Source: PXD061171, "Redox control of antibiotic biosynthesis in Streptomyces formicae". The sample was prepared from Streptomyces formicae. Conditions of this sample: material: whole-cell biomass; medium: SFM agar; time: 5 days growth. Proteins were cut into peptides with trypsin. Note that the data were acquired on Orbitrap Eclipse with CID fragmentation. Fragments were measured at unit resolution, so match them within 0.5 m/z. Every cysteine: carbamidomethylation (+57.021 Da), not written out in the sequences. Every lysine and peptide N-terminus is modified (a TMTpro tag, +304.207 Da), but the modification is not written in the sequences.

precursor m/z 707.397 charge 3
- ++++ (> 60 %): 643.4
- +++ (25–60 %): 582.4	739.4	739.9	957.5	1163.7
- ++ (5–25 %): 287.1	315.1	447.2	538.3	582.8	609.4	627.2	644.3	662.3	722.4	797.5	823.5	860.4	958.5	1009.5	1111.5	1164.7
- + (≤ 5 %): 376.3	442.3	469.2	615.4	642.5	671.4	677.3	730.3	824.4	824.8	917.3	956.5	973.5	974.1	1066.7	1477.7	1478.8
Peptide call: AAPVPGCPGWTLAHLLR - 0.99
Mods: only the fixed ones; Share of listed intensity explained: 80%; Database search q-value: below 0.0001; Protein: Mycothiol-dependent maleylpyruvate isomerase metal-binding domain-containing protein (KY5_7816, A0A291QMW9); Protein positions: 81-97; Taxon: Streptomyces formicae; Measured neutral mass: 2119.169 Da; Residues whose order the peaks leave open: P3-V4, P5-G6, T11-L12
Fragment annotation: b4 at 643.4; y13^2 at 739.4; y10^2 at 582.4; y10 at 1163.7; b7 at 957.5; y7 at 823.5; b4 iso1 at 644.3; y10 iso1 at 1164.7; y11^2 at 662.3; b2 at 447.2; y4 at 538.3; y5 at 609.4; b7 iso1 at 958.5; b6 at 797.5; b14^2 at 860.4; y8 at 1009.5; b9 at 1111.5; b1 at 376.3; y9 at 1066.7; y7 iso1 at 824.4; b16^2 at 973.5; a4 at 615.4; y13-H2O^2 at 730.3; y13 at 1477.7; y13 iso1 at 1478.8